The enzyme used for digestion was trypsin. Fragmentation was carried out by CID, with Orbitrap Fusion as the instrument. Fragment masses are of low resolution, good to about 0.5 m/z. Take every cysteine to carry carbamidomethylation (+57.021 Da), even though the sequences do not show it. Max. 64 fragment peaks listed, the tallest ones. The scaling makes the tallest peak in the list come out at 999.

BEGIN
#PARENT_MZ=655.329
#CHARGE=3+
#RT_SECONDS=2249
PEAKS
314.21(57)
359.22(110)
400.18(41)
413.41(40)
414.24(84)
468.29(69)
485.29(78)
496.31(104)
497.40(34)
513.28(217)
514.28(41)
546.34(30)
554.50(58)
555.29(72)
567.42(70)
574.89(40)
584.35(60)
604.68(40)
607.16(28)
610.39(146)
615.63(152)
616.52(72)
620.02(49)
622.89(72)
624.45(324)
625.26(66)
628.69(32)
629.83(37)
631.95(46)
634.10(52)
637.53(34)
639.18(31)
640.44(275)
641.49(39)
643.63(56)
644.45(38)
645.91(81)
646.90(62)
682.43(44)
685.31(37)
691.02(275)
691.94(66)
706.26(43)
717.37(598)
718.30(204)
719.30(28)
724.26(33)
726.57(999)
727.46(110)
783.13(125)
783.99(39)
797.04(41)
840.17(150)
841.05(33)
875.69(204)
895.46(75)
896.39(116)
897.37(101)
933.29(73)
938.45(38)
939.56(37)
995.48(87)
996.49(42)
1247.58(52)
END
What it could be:
- VDANIATPDHNVPTTQDR - secure, 99%
Modifications: none
Theoretical neutral mass: 1962.9395 Da
Intensity explained: 60%
Bonds covered: 9 of 17
Observed mass: 1962.965 Da
Annotation: 717.37: y6, 359.22: y6^2+, 640.44: y11^2+, 691.02: y12^2+, 726.57: y13^2+, 783.13: y14^2+, 840.17: y15^2+, 875.69: y16^2+, 513.28: b5, 584.35: b6, 685.31: b7, 574.89: b11^2+, 1247.58: b12, 624.45: b12^2+, 895.46: b17^2+, 496.31: b5-NH3, 497.40: b5-NH3 isotope, 514.28: b5 isotope, 718.30: y6 isotope